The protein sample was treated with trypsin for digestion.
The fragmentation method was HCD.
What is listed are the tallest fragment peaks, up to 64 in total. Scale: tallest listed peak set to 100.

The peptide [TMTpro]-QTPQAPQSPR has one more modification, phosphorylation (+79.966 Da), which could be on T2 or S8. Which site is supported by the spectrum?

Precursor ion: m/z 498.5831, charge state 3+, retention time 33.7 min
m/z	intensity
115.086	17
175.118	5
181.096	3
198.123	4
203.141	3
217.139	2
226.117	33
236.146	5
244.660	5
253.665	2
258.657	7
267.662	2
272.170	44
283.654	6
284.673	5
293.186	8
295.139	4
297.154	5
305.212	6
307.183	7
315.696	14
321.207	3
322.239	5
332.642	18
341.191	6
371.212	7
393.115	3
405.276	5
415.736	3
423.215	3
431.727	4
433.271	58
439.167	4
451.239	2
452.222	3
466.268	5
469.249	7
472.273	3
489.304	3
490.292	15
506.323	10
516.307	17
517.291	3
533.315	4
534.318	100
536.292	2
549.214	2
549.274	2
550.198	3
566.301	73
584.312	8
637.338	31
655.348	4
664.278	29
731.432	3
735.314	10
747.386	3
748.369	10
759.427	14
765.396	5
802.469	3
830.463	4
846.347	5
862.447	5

site: S8 | peptide: [TMTpro]-QTPQAPQS[Phospho]PR. A modification at S8 accounts for y5^2+ at 332.642, b2 at 534.318 and y5 at 664.278, whereas one at T2 does not.

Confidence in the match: 99%
Peak identities:
- y1, 175.118
- internal PQ-CO, 198.123
- internal PQ, 226.117
- y2, 272.170
- y5-H3PO4^2+, 283.654
- internal PQA, 297.154
- tag ion, 305.212
- y5^2+, 332.642
- y3-H3PO4, 341.191
- internal PQS[Phospho], 393.115
- a1, 405.276
- y8-H3PO4^2+, 431.727
- b1, 433.271
- y3, 439.167
- y4-H3PO4, 469.249
- a2, 506.323
- b2-H2O, 516.307
- b2-NH3, 517.291
- b2, 534.318
- y4-H2O, 549.214
- y4-NH3, 550.198
- y5-H3PO4, 566.301
- y6-H3PO4, 637.338
- y5, 664.278
- a4, 731.432
- y6, 735.314
- b4, 759.427
- y7-H3PO4, 765.396
- a5, 802.469
- b5, 830.463
- y7-NH3, 846.347
- y8-H3PO4, 862.447